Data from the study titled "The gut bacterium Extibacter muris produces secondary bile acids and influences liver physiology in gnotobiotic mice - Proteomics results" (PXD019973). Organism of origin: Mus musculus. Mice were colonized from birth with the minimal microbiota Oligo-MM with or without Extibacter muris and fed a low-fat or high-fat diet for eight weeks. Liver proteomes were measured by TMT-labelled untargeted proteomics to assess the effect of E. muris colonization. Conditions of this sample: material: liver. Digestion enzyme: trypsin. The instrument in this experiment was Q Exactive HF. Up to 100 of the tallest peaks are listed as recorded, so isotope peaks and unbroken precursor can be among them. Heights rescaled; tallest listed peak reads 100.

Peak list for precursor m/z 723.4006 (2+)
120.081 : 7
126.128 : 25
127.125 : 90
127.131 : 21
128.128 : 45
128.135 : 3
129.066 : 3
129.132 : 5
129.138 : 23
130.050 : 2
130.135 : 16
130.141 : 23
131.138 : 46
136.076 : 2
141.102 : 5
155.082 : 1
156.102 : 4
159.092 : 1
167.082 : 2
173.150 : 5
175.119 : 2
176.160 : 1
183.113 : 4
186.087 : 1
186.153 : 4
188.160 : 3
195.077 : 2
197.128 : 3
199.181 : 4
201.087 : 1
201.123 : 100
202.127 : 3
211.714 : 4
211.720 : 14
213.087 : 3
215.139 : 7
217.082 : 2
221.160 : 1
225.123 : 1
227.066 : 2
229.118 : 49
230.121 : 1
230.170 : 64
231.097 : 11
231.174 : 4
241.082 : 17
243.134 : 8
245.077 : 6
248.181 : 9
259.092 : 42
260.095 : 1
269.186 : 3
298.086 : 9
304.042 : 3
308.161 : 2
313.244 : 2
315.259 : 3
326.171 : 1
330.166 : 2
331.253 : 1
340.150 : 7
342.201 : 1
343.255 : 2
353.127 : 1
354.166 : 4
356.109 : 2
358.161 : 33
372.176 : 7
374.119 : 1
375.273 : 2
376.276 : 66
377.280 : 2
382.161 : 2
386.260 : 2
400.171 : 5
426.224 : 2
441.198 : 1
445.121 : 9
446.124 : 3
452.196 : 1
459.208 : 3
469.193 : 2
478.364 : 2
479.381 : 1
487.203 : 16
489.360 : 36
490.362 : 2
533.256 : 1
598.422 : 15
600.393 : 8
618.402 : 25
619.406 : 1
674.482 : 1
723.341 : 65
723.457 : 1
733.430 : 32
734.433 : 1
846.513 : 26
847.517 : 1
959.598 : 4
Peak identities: 376.28 (y1 +K[TMT6plex]), 489.36 (y2 +L), 618.40 (y3 +E), 733.43 (y4 +D), 846.51 (y5 +I), 959.60 (y6 +I), 229.12 (b2 +DI), 358.16 (b3 +E), 487.20 (b4 +E), 600.39 (y3-H2O), 340.15 (b3-H2O), 469.19 (b4-H2O), 201.12 (a2), 330.17 (a3), 459.21 (a4), 215.14 (int. IE-CO), 217.08 (int. DE-CO), 225.12 (int. IE-H2O), 227.07 (int. DE-H2O), 231.10 (int. EE-CO), 241.08 (int. EE-H2O), 243.13 (int. IE), 245.08 (int. DE), 259.09 (int. EE), 342.20 (int. IID), 354.17 (int. IEE-H2O), 372.18 (int. IEE), 230.17 (cleaved tag), 126.13 (reporter ion), 127.13 (reporter ion), 127.13 (reporter ion), 128.13 (reporter ion), 128.14 (reporter ion), 129.13 (reporter ion), 129.14 (reporter ion), 130.14 (reporter ion), 130.14 (reporter ion), 131.14 (reporter ion), 202.13 (a2 iso1), 230.12 (b2 iso1), 231.17 (cleaved tag iso1), 260.10 (int. EE iso1), 377.28 (y1 iso1), 490.36 (y2 iso1), 619.41 (y3 iso1), 734.43 (y4 iso1), 847.52 (y5 iso1)
Candidate sequences:
  DIEEIIDELK[TMT6plex]: confident
Mods: a TMT 6/10/11-plex tag on K10; Elemental formula: C61[13C]4H109N12[15N]O23; Matched intensity: 79%; Taxon: Mus musculus; Measured neutral mass: 1444.787 Da